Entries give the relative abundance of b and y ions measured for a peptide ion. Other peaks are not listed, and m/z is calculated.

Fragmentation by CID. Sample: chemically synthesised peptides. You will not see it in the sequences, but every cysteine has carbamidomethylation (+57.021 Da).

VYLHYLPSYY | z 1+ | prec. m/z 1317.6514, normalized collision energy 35
513.282	7	b4
529.229	4	y4
642.313	4	y5
676.345	31	b5
789.429	100	b6
886.482	3	b7
942.436	7	y7
973.514	3	b8
1055.520	4	y8
1136.578	23	b9

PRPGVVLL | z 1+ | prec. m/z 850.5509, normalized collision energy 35
254.161	68	b2
351.214	5	b3
408.235	5	b4
507.304	11	b5
597.397	100	y6
606.372	34	b6
719.456	89	b7
753.498	13	y7

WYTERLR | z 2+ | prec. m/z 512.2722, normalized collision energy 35
175.119	53	y1
287.177	3	y4^2+
288.203	42	y2
337.701	30	y5^2+
350.150	37	b2
419.233	52	y6^2+
444.304	93	y3
451.198	18	b3
573.347	13	y4
580.240	8	b4
674.394	100	y5
736.341	50	b5
837.458	22	y6
849.425	70	b6

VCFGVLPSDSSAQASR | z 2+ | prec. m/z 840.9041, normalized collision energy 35
461.247	1	y4
464.196	6	b4
532.284	2	y5
563.265	9	b5
619.316	1	y6
676.349	40	b6
706.348	7	y7
711.355	11	y14^2+
791.370	2	y15^2+
821.375	2	y8
908.407	2	y9
1005.460	100	y10
1118.544	33	y11
1217.612	2	y12
1220.562	1	b12
1274.634	4	y13
1348.620	2	b13
1419.657	2	b14
1421.702	3	y14
1506.689	1	b15

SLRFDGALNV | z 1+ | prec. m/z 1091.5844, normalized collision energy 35
357.224	6	b3
504.293	3	b4
619.320	100	b5
676.341	2	b6
747.378	3	b7
860.462	6	b8
891.468	2	y8
974.505	16	b9

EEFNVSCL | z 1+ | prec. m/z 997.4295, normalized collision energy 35
292.133	3	y2
379.165	10	y3
406.161	5	b3
478.233	8	y4
520.204	10	b4
592.276	19	y5
619.272	100	b5
706.304	39	b6
739.344	37	y6
866.335	66	b7

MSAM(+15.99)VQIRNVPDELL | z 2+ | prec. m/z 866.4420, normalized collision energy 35
437.152	2	b4
573.792	2	b10^2+
586.308	52	y5
622.318	1	b11^2+
664.279	2	b6
679.831	1	b12^2+
685.377	2	y6
744.353	12	b13^2+
757.406	2	y13^2+
777.363	6	b7
799.420	1	y7
800.922	40	y14^2+
933.464	3	b8
955.521	11	y8
1047.507	3	b9
1068.605	4	y9
1146.576	100	b10
1196.663	5	y10
1295.732	2	y11
1358.656	1	b12

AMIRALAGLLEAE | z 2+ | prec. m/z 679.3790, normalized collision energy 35
219.098	12	y2
348.140	12	y3
449.271	6	b9^2+
461.224	39	y4
472.270	6	b4
505.813	15	b10^2+
543.307	5	b5
570.334	72	b11^2+
574.308	5	y5
578.340	6	y11^2+
605.852	89	b12^2+
631.330	35	y6
656.391	33	b6
702.367	21	y7
727.428	55	b7
784.450	10	b8
815.451	3	y8
886.488	5	y9
897.534	100	b9
1010.618	60	b10
1042.589	2	y10
1139.661	42	b11
1155.673	1	y11
1210.698	5	b12

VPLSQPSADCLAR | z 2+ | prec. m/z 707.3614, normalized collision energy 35
310.213	5	b3
396.687	3	y7^2+
397.245	4	b4
445.213	2	y8^2+
509.243	2	y9^2+
519.271	8	y4
525.303	28	b5
552.759	1	y10^2+
609.301	2	y11^2+
622.356	4	b6
634.298	5	y5
657.827	35	y12^2+
780.425	2	b8
792.367	4	y7
889.420	100	y8
895.452	6	b9
1017.478	9	y9
1104.510	15	y10
1217.594	7	y11
1239.604	2	b12

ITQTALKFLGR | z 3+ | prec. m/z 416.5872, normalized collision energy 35
215.139	9	b2
232.140	2	y2
310.698	1	y5^2+
345.224	3	y3
367.240	2	y6^2+
378.734	2	b7^2+
402.758	2	y7^2+
453.282	6	y8^2+
492.293	4	y4
508.811	17	b9^2+
517.311	84	y9^2+
567.835	100	y10^2+

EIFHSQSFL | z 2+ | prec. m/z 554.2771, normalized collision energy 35
243.134	10	b2
279.170	13	y2
359.680	3	y6^2+
366.202	8	y3
390.202	2	b3
415.196	4	b7^2+
433.214	6	y7^2+
488.730	100	b8^2+
489.756	27	y8^2+
494.261	2	y4
527.261	9	b4
581.293	2	y5
614.293	1	b5
718.352	2	y6
742.352	8	b6
829.384	14	b7
865.420	7	y7
976.452	18	b8
978.504	2	y8

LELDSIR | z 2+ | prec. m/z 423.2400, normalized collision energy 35
243.134	54	b2
356.218	6	b3
375.235	5	y3
471.245	2	b4
490.262	17	y4
603.346	100	y5
732.389	6	y6

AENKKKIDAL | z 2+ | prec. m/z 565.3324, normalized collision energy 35
201.087	5	b2
203.139	5	y2
315.130	3	b3
318.166	5	y3
406.753	10	b7^2+
431.250	5	y4
443.225	8	b4
464.267	73	b8^2+
465.293	96	y8^2+
499.785	100	b9^2+
529.814	5	y9^2+
559.345	15	y5
571.320	9	b5
687.440	37	y6
699.415	9	b6
812.499	15	b7
815.535	11	y7
927.526	9	b8
929.578	8	y8

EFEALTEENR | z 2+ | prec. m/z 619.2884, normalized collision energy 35
277.118	3	b2
289.162	6	y2
406.161	4	b3
418.204	17	y3
477.198	4	b4
481.233	2	y8^2+
547.247	33	y4
554.767	2	y9^2+
590.282	17	b5
648.295	100	y5
691.330	6	b6
761.379	34	y6
820.372	2	b7
832.416	21	y7
949.415	2	b8
961.458	11	y8